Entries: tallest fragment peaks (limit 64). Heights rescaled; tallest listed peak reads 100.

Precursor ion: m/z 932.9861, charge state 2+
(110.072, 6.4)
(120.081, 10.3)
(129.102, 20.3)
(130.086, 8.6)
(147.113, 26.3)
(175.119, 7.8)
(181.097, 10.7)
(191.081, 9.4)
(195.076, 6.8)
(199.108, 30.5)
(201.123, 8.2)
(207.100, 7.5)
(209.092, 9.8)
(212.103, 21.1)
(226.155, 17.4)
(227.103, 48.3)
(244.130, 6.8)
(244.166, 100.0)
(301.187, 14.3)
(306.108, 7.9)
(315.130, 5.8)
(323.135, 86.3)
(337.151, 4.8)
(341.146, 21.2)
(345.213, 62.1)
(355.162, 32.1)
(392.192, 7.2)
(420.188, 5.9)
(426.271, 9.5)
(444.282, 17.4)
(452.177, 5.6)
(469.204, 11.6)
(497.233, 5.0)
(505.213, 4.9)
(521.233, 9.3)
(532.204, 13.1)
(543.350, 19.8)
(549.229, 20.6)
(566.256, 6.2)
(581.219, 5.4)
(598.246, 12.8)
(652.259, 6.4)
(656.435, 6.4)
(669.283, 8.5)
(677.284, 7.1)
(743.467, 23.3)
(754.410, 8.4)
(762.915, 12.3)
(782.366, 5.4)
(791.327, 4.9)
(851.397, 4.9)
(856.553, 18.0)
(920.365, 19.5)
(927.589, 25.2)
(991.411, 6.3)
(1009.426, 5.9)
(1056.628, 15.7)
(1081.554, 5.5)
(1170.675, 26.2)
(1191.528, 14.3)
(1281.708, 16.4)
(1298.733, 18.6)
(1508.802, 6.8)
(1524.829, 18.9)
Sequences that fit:
* EPNPEQNEALSLVVTPK | firm, 99%
Modifications: none; Formula: C81H133N21O29; Calculated monoisotopic mass: 1863.9578 Da; Explained intensity: 82%; Neutral mass: 1863.958 Da; Order taken from the database: E1-P2, P4-E5
Peak annotations: y1-H2O 129.102, y1-NH3 130.086, y1 147.113, a2 199.108, int. LS 201.123, b2-H2O 209.092, int. PN 212.103, y2-H2O 226.155, b2 227.103, y2 244.166, int. NEA 315.130, b3-H2O 323.135, int. PEQ-H2O 337.151, b3 341.146, y3 345.213, int. PEQ 355.162, b4-H2O 420.188, y4-H2O 426.271, y4 444.282, int. NPEQ 469.204, y5 543.350, b5-H2O 549.229, int. PNPEQ 566.256, int. PEQNE 598.246, y6 656.435, int. PEQNEA 669.283, b6-H2O 677.284, y7 743.467, y14-NH3++ 754.410, y14++ 762.915, b7-H2O 791.327, y8 856.553, y9 927.589, b9-H2O 991.411, b9 1009.426, y10 1056.628, y11 1170.675, b11-H2O 1191.528, y12-NH3 1281.708, y12 1298.733, y14 1524.829

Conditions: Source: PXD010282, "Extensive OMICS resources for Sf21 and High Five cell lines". Organisms in this study: Spodoptera frugiperda and Trichoplusia ni. Sample details: strain: Sf21; material: cells; extract: tryptic peptides, high pH reversed-phase prefractionated; method: MaxQuant Andromeda peak list, HCD FTMS. Protease for the digest: trypsin. Fragment peaks have been charge-reduced to 1+ wherever their charge could be determined.